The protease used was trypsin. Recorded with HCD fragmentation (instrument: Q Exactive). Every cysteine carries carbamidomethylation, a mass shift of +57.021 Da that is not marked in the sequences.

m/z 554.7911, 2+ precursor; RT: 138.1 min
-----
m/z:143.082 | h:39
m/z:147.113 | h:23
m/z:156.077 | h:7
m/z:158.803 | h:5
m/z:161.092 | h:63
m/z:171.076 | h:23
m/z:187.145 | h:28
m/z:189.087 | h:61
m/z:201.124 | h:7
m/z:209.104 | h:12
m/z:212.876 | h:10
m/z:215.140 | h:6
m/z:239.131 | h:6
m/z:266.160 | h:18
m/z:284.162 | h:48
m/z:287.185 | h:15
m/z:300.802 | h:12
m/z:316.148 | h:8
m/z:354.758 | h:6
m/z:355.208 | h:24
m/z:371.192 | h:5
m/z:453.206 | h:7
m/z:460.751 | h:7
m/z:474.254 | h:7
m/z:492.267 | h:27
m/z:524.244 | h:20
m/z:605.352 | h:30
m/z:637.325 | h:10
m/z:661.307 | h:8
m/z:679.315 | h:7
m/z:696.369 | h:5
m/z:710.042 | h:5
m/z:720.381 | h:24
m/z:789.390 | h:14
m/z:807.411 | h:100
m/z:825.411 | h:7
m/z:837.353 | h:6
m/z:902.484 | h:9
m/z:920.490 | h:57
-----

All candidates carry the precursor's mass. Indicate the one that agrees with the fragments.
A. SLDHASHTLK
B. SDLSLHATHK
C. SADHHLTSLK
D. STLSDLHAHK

The peptide is STLSDLHAHK (D).

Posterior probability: 0.99
Matched peaks: {"147.113": "y1", "161.092": "a2", "171.076": "b2-H2O", "187.145": "internal TL-CO", "189.087": "b2", "201.124": "internal LS", "209.104": "internal HA", "215.140": "internal TL", "266.160": "y2-H2O", "284.162": "b3-H2O", "316.148": "internal LSD", "355.208": "y3", "371.192": "b4-H2O", "453.206": "internal SDLH", "460.751": "y8²⁺", "474.254": "y4-H2O", "492.267": "y4", "605.352": "y5", "720.381": "y6", "789.390": "y7-H2O", "807.411": "y7", "825.411": "b8", "902.484": "y8-H2O", "920.490": "y8"}